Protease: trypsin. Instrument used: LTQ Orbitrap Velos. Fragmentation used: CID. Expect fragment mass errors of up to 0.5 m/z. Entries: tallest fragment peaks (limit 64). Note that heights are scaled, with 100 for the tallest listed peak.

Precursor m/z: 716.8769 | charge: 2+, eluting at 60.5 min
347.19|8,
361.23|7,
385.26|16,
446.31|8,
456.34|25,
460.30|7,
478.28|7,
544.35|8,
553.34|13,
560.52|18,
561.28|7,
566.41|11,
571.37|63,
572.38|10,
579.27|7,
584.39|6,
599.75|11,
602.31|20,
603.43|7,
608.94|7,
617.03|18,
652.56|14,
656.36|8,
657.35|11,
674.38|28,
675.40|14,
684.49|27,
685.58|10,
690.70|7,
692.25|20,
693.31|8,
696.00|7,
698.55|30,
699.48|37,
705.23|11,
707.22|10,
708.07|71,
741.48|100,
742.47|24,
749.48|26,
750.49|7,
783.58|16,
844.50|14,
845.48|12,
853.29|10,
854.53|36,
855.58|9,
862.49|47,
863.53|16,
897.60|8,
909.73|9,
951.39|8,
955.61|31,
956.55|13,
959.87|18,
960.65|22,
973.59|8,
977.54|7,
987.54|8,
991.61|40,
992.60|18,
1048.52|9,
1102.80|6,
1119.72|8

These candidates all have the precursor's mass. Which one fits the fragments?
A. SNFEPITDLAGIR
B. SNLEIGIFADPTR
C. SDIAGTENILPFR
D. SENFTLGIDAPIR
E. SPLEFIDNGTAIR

The answer is D, SENFTLGIDAPIR.

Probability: 99%
Explained peaks: 385.26 is y3; 456.34 is y4; 460.30 is b4-18; 478.28 is b4; 553.34 is y5-18; 571.37 is y5; 572.38 is y5+i; 579.27 is b5; 608.94 is y11(2+); 674.38 is b6-18; 675.40 is b6-18+i; 684.49 is y6; 685.58 is y6+i; 692.25 is b6; 693.31 is b6+i; 708.07 is p-18(2+); 741.48 is y7; 742.47 is y7+i; 749.48 is b7; 750.49 is b7+i; 844.50 is b8-18; 854.53 is y8; 855.58 is y8+i; 862.49 is b8; 863.53 is b8+i; 955.61 is y9; 956.55 is y9+i; 977.54 is b9; 1048.52 is b10; 1102.80 is y10